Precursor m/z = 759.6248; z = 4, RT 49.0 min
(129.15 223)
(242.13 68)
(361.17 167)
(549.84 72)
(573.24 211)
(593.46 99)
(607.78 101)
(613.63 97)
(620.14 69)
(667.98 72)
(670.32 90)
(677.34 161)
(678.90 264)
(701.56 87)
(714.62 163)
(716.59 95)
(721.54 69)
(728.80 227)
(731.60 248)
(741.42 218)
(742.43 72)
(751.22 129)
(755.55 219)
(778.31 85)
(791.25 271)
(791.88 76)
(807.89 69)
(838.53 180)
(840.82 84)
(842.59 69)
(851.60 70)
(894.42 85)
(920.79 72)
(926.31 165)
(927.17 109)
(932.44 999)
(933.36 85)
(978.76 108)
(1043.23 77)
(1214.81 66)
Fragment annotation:
* 361.17 = y3 +GER
* 573.24 = y5 +PD
* 701.56 = y6 +Q
* 838.53 = y7 +H
* 620.14 = y10^2 +WTL
* 741.42 = y13^2 +EGG
* 791.25 = y14^2 +V
* 840.82 = y15^2 +V
* 926.31 = y17^2 +GN
* 807.89 = y22^3
* 851.60 = y23^3 +M
* 894.42 = y24^3 +Q
* 932.44 = y25^3 +N
* 242.13 = b2 +IK
* 714.62 = b6
* 593.46 = b10^2
* 728.80 = b13^2 +GNV
* 778.31 = b14^2 +V
* 1043.23 = b19^2
* 1214.81 = a11
* 755.55 = parent-18^4
Possible peptides:
* IKNQMVRDEAGNVVEGGWTLHQPDGER - secure
PTMs: none
Calculated monoisotopic mass: 3034.4679 Da
Precursor error: +0.7 ppm
Explained intensity: 62%
Stretches of unproven order: I1-K2, R7-A10, G11-N12, E15-G17, W18-T19, P23-D24, G25-R27

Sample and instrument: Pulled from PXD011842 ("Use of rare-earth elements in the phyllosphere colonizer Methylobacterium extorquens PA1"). The sample under study is from Methylorubrum extorquens PA1. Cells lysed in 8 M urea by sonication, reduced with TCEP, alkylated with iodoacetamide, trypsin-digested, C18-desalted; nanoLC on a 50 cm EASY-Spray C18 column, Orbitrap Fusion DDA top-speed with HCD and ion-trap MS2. The sample: strain: PA1; material: bacterial cells; setting: in planta (Arabidopsis thaliana phyllosphere). The digest was prepared with trypsin. Note that the data were acquired on Orbitrap Fusion with HCD fragmentation. The fragment scans are low resolution (about ±0.5 m/z).